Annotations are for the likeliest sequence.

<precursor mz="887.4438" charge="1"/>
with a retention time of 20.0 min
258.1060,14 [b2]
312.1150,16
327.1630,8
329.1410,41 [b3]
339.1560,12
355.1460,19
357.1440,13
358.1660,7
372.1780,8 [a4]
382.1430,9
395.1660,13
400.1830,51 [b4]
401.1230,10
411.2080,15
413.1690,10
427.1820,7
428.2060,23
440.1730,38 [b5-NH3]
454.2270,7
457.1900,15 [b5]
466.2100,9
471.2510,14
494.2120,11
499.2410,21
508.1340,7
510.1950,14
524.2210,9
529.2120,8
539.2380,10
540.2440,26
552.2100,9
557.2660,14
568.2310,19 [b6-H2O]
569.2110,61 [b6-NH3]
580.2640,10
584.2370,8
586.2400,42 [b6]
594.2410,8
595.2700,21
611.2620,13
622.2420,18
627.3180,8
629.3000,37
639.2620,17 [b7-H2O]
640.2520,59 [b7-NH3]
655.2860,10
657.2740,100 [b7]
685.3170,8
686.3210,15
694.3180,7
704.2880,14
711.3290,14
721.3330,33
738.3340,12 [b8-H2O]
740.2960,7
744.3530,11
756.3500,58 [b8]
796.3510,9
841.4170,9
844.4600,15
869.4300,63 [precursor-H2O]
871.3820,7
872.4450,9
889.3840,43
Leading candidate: QEAAGEAVL
P(correct): 0.99
Other contenders: none in contention
Modified residues: none
Elemental formula: C37H62N10O15
Calculated monoisotopic mass: 886.4396 Da
Mass error: -3.5 ppm
Bonds covered: 7 of 8
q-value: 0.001
Protein's organism: Homo sapiens
Residues whose order the peaks leave open: Q1-E2

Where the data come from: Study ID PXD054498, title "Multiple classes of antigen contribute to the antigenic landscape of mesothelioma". The sample was prepared from Homo sapiens. The sample: material: pleural effusion cells; clinical group: epithelioid malignant pleural mesothelioma; extract: HLA class I peptides (W6/32 immunoprecipitation). These are peptides measured without any protease digest. Acquired on Bruker Daltonics timsTOF series.